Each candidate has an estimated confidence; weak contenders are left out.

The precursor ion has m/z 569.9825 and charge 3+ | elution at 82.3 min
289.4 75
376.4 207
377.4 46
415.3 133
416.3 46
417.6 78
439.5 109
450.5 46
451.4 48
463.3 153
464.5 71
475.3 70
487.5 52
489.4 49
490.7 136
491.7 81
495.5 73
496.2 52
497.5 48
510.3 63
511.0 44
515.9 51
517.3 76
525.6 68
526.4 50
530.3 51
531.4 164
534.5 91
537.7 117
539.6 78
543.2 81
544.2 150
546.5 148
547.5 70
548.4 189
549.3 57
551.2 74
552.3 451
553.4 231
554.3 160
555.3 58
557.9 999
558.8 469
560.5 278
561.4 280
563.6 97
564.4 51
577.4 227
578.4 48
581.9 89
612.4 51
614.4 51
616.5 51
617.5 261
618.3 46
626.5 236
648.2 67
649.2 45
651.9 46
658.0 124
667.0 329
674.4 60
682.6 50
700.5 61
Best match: ETLLNSATTSLNSK[TMT6plex] (fair, 80%); else another sequence or form (speculative, 20%)
Measured neutral mass: 1706.926 Da
What each peak is: 667.0: b13^2; 626.5: y10^2; 577.4: y3; 376.4: y1; 463.3: y2; 490.7: y7^2; 578.4: y3 M+1; 377.4: y1 M+1

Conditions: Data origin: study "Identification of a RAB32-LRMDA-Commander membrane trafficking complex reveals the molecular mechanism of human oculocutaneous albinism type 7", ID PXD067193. Sample organism: Homo sapiens. Enzyme: trypsin. The technique used to fragment the peptides was CID. Expect fragment mass errors of up to 0.5 m/z.